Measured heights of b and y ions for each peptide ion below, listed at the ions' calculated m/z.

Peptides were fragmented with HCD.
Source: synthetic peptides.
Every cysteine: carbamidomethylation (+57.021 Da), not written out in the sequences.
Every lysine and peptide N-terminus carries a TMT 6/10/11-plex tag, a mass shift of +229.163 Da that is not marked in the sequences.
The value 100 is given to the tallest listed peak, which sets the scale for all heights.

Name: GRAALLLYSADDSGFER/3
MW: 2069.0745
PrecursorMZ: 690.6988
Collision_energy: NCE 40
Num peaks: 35
175.119 66 y1
222.150 10 b2^2
226.119 5 y3^2
257.669 4 b3^2
287.192 2 b1
293.187 15 b4^2
304.162 5 y2
349.729 36 b5^2
406.271 70 b6^2
443.293 4 b2
451.230 4 y3
462.813 57 b7^2
508.251 11 y4
514.330 3 b3
544.345 26 b8^2
585.367 9 b4
587.861 18 b9^2
595.283 100 y5
623.379 5 b10^2
680.893 15 b11^2
698.451 28 b5
710.310 63 y6
738.406 20 b12^2
781.922 5 b13^2
810.433 4 b14^2
811.535 45 b6
825.337 37 y7
896.374 28 y8
924.619 25 b7
948.489 3 b16^2
983.406 54 y9
1087.682 4 b8
1146.470 38 y10
1259.554 11 y11
1372.638 5 y12

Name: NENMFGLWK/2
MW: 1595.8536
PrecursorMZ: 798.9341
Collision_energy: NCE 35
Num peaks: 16
344.213 41 b1
376.276 100 y1
473.256 47 b2
562.355 76 y2
587.299 47 b3
675.439 20 y3
718.339 47 b4
732.461 58 y4
865.408 34 b5
879.529 40 y5
922.429 45 b6
1010.569 14 y6
1035.513 42 b7
1124.612 18 y7
1221.592 14 b8
1253.655 9 y8

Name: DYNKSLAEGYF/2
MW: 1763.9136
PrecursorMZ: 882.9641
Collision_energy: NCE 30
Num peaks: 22
166.086 4 y1
329.150 6 y2
345.197 27 b1
386.171 1 y3
508.260 5 b2
533.800 22 b5^2
586.251 1 y5
590.342 44 b6^2
622.303 4 b3
625.861 56 b7^2
690.382 100 b8^2
718.893 90 b9^2
800.425 71 b10^2
979.561 4 b4
1066.593 4 b5
1143.625 2 y8
1179.677 4 b6
1250.714 4 b7
1257.668 3 y9
1379.757 2 b8
1420.731 6 y10
1436.779 2 b9